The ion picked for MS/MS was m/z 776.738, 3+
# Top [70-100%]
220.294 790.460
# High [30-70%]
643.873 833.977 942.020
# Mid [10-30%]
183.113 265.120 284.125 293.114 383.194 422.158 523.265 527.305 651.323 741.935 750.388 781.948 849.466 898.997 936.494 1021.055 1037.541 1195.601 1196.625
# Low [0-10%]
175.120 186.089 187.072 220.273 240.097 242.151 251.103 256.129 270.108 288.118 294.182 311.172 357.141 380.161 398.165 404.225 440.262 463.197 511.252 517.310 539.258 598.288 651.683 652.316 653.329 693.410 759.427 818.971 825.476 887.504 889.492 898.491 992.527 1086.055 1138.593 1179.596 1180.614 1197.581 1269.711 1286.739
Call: SAEGTSESPPVPQLGTPPRPAPR - near certain
PTMs: none
Measured neutral mass: 2327.192 Da
Order taken from the database: S1-E3, S8-P9, P10-V11, P12-T16, P18-R19, P20-P22
Assigned peaks:
mz,ion
790.460,y7
833.977,y16^2+
643.873,y12^2+
942.020,y18^2+
741.935,y14^2+
898.997,y17^2+ isotope
1021.055,y20^2+
781.948,y15-NH3^2+
898.491,y17^2+
1286.739,y12
294.182,int PPV
889.492,y17-H2O^2+
1269.711,y12-NH3
175.120,y1
288.118,b3
256.129,int GTP
992.527,y19^2+
440.262,y4
242.151,int QL
270.108,b3-H2O
693.410,y6
187.072,int EG
825.476,y16-NH3^2+

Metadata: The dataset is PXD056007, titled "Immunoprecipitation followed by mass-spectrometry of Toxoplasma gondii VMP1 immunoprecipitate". Organism: Toxoplasma gondii RH. The digesting enzyme was trypsin. Instrument: Q Exactive HF (fragmentation by HCD).